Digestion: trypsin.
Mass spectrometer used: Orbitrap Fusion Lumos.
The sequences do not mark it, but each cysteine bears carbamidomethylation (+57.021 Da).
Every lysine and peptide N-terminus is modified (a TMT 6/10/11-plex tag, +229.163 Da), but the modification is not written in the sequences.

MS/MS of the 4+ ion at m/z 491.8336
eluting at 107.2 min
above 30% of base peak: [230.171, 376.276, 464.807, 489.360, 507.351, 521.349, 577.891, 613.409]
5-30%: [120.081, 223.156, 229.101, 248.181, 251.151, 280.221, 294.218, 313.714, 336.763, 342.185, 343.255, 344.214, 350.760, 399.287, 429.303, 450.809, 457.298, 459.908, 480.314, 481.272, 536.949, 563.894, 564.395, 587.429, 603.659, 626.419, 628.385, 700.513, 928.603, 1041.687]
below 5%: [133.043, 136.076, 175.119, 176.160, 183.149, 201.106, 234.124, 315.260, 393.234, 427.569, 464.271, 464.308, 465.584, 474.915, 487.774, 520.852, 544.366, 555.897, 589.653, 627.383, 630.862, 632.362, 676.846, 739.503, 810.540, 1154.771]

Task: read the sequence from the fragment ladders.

With a charge of 4+, the precursor at m/z 491.8336 amounts to 1963.305 Da as a neutral molecule.

y ladder, starting at 19.018 for water plus a proton, read from the C-terminus:
y1 376.276: +357.258 = K(+229.16)
y2 489.360: +113.084 = L/I
y3 626.419: +137.059 = H
y4 739.503: +113.084 = L/I
y5 810.540: +71.037 = A
From the last y ion to the whole peptide (MH+): 1153.77 = residues left unassigned

b series read N-terminus first; origin at a proton (1.007):
b1 587.429: +586.422 = K(+229.16) with the terminal +229.16
b2 700.513: +113.084 = L/I
b4 928.603: +228.090 = perhaps M + P, or N + N (order unknown)
b5 1041.687: +113.084 = L/I
b6 1154.771: +113.084 = L/I

Partial sequence: KL<228.090>LLALHLK. L = Leu or Ile.

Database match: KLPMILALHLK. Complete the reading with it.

- PM: calculated 228.093, observed 228.090
Total: 1963.299 Da calculated, 1963.305 Da from the precursor.

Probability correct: 99%
Peak assignments: 376.276 y1 +K, 489.360 y2 +L, 626.419 y3 +H, 313.714 y3^2+, 739.503 y4 +L, 810.540 y5 +A, 587.429 b1 +K, 294.218 b1^2+, 700.513 b2 +L, 350.760 b2^2+, 399.287 b3^2+ +P, 928.603 b4 +M, 464.807 b4^2+, 1041.687 b5 +I, 521.349 b5^2+, 1154.771 b6 +L, 577.891 b6^2+, 613.409 b7^2+ +A, 201.106 int(PM-CO), 223.156 int(LH-CO), 229.101 int(PM), 251.151 int(LH), 342.185 int(LPM), 230.171 whole tag